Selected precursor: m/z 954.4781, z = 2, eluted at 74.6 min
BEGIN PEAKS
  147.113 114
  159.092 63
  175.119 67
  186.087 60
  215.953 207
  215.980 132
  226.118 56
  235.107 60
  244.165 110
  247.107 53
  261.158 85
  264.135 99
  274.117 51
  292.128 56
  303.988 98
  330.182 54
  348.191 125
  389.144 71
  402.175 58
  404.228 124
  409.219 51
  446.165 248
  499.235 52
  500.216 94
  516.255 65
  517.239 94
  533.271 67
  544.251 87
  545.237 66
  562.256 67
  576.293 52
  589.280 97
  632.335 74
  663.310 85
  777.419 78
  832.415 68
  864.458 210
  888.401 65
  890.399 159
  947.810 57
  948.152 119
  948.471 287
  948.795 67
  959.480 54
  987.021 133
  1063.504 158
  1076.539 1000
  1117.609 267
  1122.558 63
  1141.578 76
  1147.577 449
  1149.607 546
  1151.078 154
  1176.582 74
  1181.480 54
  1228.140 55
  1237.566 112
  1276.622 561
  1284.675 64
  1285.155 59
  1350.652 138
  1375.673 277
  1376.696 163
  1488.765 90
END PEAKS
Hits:
1. GQSFLVEAPDSPATVAYR 99%
Calculated monoisotopic mass: 1906.9425 Da
Matched intensity: 39%
Organism: Bos taurus
Measured neutral mass: 1906.942 Da
Order not shown by the fragments: G1-Q2, S3-F4, P9-D10, P12-V15, A16-Y17
Peak annotations: {"175.119": "y1", "186.087": "b2", "330.182": "int. SFL-H2O", "348.191": "int. SFL", "402.175": "b4-H2O", "409.219": "y3", "516.255": "b5-NH3", "533.271": "b5", "632.335": "b6", "777.419": "y7", "832.415": "b8", "864.458": "y8", "1076.539": "y10", "1147.577": "y11", "1276.622": "y12", "1375.673": "y13", "1488.765": "y14"}

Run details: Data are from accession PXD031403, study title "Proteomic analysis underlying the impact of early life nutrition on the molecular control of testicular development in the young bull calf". The sample was taken from Bos taurus. Recorded for this sample: material: testes parenchyma. The digest was prepared with trypsin. Spectra from Q Exactive, fragmentation method HCD.